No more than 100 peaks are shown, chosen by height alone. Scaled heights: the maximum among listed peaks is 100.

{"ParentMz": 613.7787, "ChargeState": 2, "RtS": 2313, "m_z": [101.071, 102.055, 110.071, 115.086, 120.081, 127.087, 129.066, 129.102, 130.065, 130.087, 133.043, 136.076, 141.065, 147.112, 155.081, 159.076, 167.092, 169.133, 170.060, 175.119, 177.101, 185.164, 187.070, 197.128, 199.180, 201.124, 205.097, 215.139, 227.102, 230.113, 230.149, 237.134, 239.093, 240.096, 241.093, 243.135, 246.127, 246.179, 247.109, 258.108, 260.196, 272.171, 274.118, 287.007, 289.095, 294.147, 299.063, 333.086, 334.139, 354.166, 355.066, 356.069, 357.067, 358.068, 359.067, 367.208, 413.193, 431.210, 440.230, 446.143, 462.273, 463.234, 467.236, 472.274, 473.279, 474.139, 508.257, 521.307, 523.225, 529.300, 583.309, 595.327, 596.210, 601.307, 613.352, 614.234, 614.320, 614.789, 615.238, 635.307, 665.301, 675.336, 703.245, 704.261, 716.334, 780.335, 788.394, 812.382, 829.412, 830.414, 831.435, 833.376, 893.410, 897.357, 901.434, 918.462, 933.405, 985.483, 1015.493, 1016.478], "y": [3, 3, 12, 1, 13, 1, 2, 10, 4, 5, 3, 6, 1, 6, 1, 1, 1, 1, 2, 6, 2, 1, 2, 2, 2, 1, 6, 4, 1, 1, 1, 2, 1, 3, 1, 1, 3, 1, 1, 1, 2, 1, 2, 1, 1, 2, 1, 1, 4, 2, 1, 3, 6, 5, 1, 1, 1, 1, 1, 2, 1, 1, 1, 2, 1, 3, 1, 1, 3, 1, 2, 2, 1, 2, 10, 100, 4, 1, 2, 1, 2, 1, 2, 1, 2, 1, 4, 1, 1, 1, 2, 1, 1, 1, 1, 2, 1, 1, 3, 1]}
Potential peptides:
1. FGELDYAHM(ox)K, probability 0.99
Theoretical neutral mass: 1225.5438 Da
Mass error: -0.7 ppm
Intensity explained: 25%
Cleavages seen: 7 of 9
Observed mass: 1225.543 Da
Stretches of unproven order: F1-G2, Y6-A7
Matched peaks:
- 120.08: Imm-F
- 110.07: Imm-H
- 129.10: y1-H2O
- 147.11: y1
- 205.10: b2
- 136.08: Imm-Y
- 130.09: y1-NH3
- 334.14: b3
- 102.06: Imm-E
- 716.33: y6-CH4SO
- 665.30: y5
- 177.10: a2
- 294.15: y2
- 601.31: y5-CH4SO
- 780.34: y6
- 431.21: y3
- 367.21: y3-CH4SO
- 933.41: b8
- 413.19: y3-H2O
- 230.15: y2-CH4SO
- 893.41: y7

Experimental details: The digest was prepared with trypsin. Fragmentation was carried out by HCD, with Q Exactive HF as the instrument.